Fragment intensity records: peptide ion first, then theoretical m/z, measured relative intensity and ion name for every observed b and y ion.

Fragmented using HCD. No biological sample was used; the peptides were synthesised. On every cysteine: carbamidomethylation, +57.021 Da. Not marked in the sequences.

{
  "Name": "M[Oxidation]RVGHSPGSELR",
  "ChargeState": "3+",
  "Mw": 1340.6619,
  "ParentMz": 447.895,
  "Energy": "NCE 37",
  "mass_to_charge": [745.384,684.325,658.352,597.293,561.299,504.278,460.234,419.703,417.246,403.212,373.196,342.666,329.680,304.144,299.150,288.203,175.119],
  "relInt": [0.13,0.05,1.00,0.12,0.94,0.20,0.32,0.01,0.06,0.04,0.01,0.08,0.38,0.05,0.30,0.51,0.28],
  "ann": ["y7+","b6+","y6+","b5+","y5+","y4+","b4+","b8++","y3+","b3+","y7++","b6++","y6++","b2+","b5++","y2+","y1+"]
}

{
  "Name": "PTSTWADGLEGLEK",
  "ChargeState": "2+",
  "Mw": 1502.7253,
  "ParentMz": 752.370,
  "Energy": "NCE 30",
  "mass_to_charge": [1406.680,1305.632,1228.584,1218.600,1117.552,1115.500,1058.479,931.473,929.436,860.436,759.331,745.409,703.844,688.388,644.304,575.304,573.267,559.280,446.261,389.239,387.187,286.140,276.155,199.108,147.113],
  "relInt": [0.33,0.71,0.04,0.29,0.61,0.07,0.03,1.00,0.04,0.55,0.14,0.58,0.05,0.04,0.14,0.22,0.14,0.06,0.41,0.06,0.27,0.19,0.15,0.62,0.20],
  "ann": ["y13+","y12+","b12+","y11+","y10+","b11+","b10+","y9+","b9+","y8+","b7+","y7+","y13++","y6+","b6+","y5+","b5+","y10++","y4+","y3+","b4+","b3+","y2+","b2+","y1+"]
}

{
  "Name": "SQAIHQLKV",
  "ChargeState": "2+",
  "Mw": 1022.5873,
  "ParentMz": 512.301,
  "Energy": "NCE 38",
  "mass_to_charge": [808.504,778.421,737.467,665.337,624.383,537.278,487.324,404.756,400.219,359.265,333.172,312.695,287.135,246.181,216.098,118.086],
  "relInt": [0.18,0.08,0.08,0.22,0.29,0.13,0.10,0.01,0.04,0.04,0.01,0.04,0.55,0.26,1.00,0.07],
  "ann": ["y7+","b7+","y6+","b6+","y5+","b5+","y4+","y7++","b4+","y3+","b6++","y5++","b3+","y2+","b2+","y1+"]
}

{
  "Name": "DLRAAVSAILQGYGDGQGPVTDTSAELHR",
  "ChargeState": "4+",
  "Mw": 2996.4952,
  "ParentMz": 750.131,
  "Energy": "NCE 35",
  "mass_to_charge": [1282.639,1225.617,1138.658,1128.564,1029.496,1010.599,930.430,928.448,897.515,813.421,784.431,734.363,713.394,712.374,641.823,626.362,625.342,613.312,598.343,554.305,527.294,515.252,449.261,425.262,392.719,312.178,229.118,175.119],
  "relInt": [0.32,0.18,0.14,0.11,0.40,0.25,0.25,0.26,0.84,0.33,1.00,0.19,0.22,0.24,0.18,0.12,0.11,0.18,0.16,0.14,0.11,0.09,0.10,0.12,0.19,0.08,0.19,0.52],
  "ann": ["y12+","y11+","b11+","y10+","y9+","b10+","y18++","y8+","b9+","y7+","b8+","y14++","b7+","y6+","y12++","b6+","y5+","y11++","b12++","y4+","b5+","y9++","b9++","y3+","b8++","y2+","b2+","y1+"]
}

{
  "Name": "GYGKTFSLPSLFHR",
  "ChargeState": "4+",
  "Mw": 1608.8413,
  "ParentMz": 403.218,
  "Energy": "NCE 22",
  "mass_to_charge": [956.531,854.441,756.415,741.357,659.362,654.325,602.827,572.330,552.303,518.281,507.256,478.769,463.926,459.246,444.919,435.253,378.711,330.185,312.178,290.505,286.669,252.810,230.127,221.092,175.119,156.593,136.074],
  "relInt": [0.02,0.02,0.23,0.15,0.20,0.02,0.11,0.11,0.03,0.02,0.01,0.05,0.54,0.20,0.01,0.05,1.00,0.03,0.06,0.01,0.02,0.09,0.03,0.09,0.04,0.01,0.27],
  "ann": ["y8+","b8+","y6+","b7+","y5+","b6+","y10++","y4+","y9++","y13+++","b5+","y8++","y12+++","y3+","y11+++","y7++","y6++","y5++","y2+","y7+++","y4++","y6+++","y3++","b2+","y1+","y2++","imm. Y"]
}

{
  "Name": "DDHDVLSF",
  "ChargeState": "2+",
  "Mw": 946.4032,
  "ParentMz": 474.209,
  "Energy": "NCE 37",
  "mass_to_charge": [695.299,582.215,483.147,368.120,253.118,242.077,166.086],
  "relInt": [0.06,0.43,1.00,0.20,0.24,0.01,0.74],
  "ann": ["b6+","b5+","b4+","b3+","y2+","b4++","y1+"]
}

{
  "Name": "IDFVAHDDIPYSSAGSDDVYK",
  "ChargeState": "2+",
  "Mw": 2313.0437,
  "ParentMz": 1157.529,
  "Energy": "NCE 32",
  "mass_to_charge": [1905.814,1839.803,1790.787,1768.766,1675.760,1631.707,1588.728,1531.706,1516.680,1460.669,1401.653,1373.637,1288.569,1286.605,1191.516,1123.542,1100.987,1043.474,1028.453,1026.489,969.939,941.421,920.405,913.405,884.887,854.389,798.378,783.352,726.330,683.351,643.806,639.298,562.275,546.292,524.271,475.255,409.245,376.187,310.176,229.118,147.113],
  "relInt": [0.05,0.05,0.02,0.09,0.01,0.13,0.01,0.03,0.09,0.02,0.12,0.03,1.00,0.07,0.07,0.03,0.01,0.08,0.18,0.73,0.01,0.15,0.05,0.72,0.14,0.12,0.26,0.19,0.07,0.18,0.01,0.08,0.01,0.07,0.22,0.08,0.14,0.34,0.42,0.11,0.14],
  "ann": ["b18+","y17+","b17+","y16+","b16+","y15+","b15+","b14+","y14+","b13+","y13+","b12+","y12+","b11+","y11+","b10+","y20++","y19++","y10+","b9+","y18++","y9+","y17++","b8+","y16++","y8+","b7+","y7+","y6+","b6+","b11++","y5+","b10++","b5+","y4+","b4+","y3+","b3+","y2+","b2+","y1+"]
}

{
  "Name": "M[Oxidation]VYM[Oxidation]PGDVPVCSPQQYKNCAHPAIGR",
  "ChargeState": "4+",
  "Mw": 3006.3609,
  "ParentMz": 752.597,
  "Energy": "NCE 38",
  "mass_to_charge": [1414.701,1286.642,1123.579,995.484,881.441,826.311,721.410,650.373,557.210,513.314,416.262,410.174,345.224,247.111,232.140,175.119],
  "relInt": [0.03,0.10,0.13,0.18,0.16,0.07,0.13,0.15,0.14,1.00,0.09,0.44,0.07,0.28,0.18,0.38],
  "ann": ["y12+","y11+","y10+","y9+","y8+","b7+","y7+","y6+","b4+","y5+","y4+","b3+","y3+","b2+","y2+","y1+"]
}

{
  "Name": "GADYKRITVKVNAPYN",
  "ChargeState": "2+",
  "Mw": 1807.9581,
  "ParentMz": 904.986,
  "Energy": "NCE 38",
  "mass_to_charge": [1345.759,1132.647,1004.552,691.352,673.383,616.362,566.827,464.214,393.177,296.124,244.093,133.061,129.066],
  "relInt": [0.23,0.34,0.20,0.18,0.07,0.12,0.12,0.15,1.00,0.45,0.20,0.15,0.12],
  "ann": ["b12+","b10+","b9+","b6+","b12++","b11++","b10++","y4+","y3+","y2+","b3+","y1+","b2+"]
}

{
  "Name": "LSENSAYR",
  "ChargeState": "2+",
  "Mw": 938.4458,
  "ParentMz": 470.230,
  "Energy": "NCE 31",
  "mass_to_charge": [826.369,739.337,610.294,496.251,413.688,409.219,338.182,201.123,175.119],
  "relInt": [1.00,0.70,0.46,0.22,0.04,0.13,0.13,0.31,0.15],
  "ann": ["y7+","y6+","y5+","y4+","y7++","y3+","y2+","b2+","y1+"]
}

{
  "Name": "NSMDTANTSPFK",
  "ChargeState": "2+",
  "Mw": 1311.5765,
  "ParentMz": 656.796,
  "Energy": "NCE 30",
  "mass_to_charge": [1198.541,1111.509,980.468,865.441,764.394,693.357,620.234,599.774,579.314,556.258,549.197,478.266,448.150,433.224,391.234,333.123,294.181,202.082,147.113],
  "relInt": [0.06,0.52,1.00,0.52,0.39,0.34,0.02,0.01,0.17,0.02,0.04,0.27,0.09,0.01,0.69,0.26,0.08,0.71,0.11],
  "ann": ["y11+","y10+","y9+","y8+","y7+","y6+","b6+","y11++","y5+","y10++","b5+","y4+","b4+","y8++","y3+","b3+","y2+","b2+","y1+"]
}

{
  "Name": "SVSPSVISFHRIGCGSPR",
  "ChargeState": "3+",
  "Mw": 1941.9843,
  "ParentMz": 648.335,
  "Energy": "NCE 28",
  "mass_to_charge": [878.949,835.433,786.907,746.361,743.391,693.857,637.315,633.277,593.799,557.293,521.272,520.264,451.735,371.193,274.140,272.172,187.108,175.119],
  "relInt": [1.00,0.92,0.38,0.02,0.18,0.59,0.43,0.01,0.09,0.74,0.02,0.07,0.02,0.02,0.14,0.01,0.37,0.05],
  "ann": ["y16++","y15++","y14++","y7+","y13++","y12++","y11++","y6+","y10++","b6+","b10++","y9++","y8++","b4+","b3+","y2+","b2+","y1+"]
}

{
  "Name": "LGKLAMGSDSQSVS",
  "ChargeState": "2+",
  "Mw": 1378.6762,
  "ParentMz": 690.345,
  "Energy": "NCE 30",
  "mass_to_charge": [1266.599,1175.573,1088.541,960.482,897.362,766.321,758.423,671.391,614.369,588.290,544.774,483.329,480.745,437.229,420.209,412.292,299.208,292.150,205.118,171.113,106.050],
  "relInt": [0.07,0.69,0.46,0.32,0.14,0.10,0.26,0.23,1.00,0.68,0.28,0.97,0.16,0.18,0.06,0.50,0.39,0.20,0.81,0.14,0.12],
  "ann": ["y13+","b12+","b11+","b10+","y9+","y8+","b8+","b7+","b6+","b12++","b11++","b5+","b10++","b9++","y4+","b4+","b3+","y3+","y2+","b2+","y1+"]
}

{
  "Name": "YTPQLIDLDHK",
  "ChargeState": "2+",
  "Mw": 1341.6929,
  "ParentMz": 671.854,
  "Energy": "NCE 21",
  "mass_to_charge": [1196.595,1078.589,1059.536,981.536,944.509,853.478,831.425,740.394,716.398,627.310,603.314,590.322,539.798,512.283,491.272,490.230,399.199,284.172,265.118,147.113],
  "relInt": [0.01,0.11,0.01,0.01,0.01,0.02,0.01,0.03,0.01,0.03,0.01,0.03,1.00,0.02,0.01,0.01,0.01,0.03,0.08,0.01],
  "ann": ["b10+","y9+","b9+","y8+","b8+","y7+","b7+","y6+","b6+","y5+","b5+","y10++","y9++","y4+","y8++","b4+","y3+","y2+","b2+","y1+"]
}